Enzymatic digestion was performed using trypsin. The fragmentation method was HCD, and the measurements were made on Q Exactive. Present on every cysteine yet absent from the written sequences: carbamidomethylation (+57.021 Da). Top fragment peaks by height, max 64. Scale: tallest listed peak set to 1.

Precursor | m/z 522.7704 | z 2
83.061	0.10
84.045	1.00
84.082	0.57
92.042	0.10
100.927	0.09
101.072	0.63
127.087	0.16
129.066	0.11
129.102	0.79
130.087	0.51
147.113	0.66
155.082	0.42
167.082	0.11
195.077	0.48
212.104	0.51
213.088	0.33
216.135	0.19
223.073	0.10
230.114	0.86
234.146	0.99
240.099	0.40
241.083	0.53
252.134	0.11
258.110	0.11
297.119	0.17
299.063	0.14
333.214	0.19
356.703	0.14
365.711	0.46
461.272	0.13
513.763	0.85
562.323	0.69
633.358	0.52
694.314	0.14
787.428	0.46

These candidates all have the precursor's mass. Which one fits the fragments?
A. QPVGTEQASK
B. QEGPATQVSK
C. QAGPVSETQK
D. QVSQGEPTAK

Answer B: QEGPATQVSK.

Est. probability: 99%
Ion assignments: {"immonium E-H2O": 84.045, "immonium K-NH3": 84.082, "a1": 101.072, "int GP-CO": 127.087, "y1-H2O": 129.102, "y1-NH3": 130.087, "y1": 147.113, "int GP": 155.082, "y2-H2O": 216.135, "a2": 230.114, "y2": 234.146, "b2-H2O": 240.099, "b2-NH3": 241.083, "b2": 258.110, "b3-H2O": 297.119, "y3": 333.214, "y7-H2O^2": 356.703, "y7^2": 365.711, "y4": 461.272, "p-H2O^2": 513.763, "y5": 562.323, "y6": 633.358, "b7-H2O": 694.314, "y8": 787.428}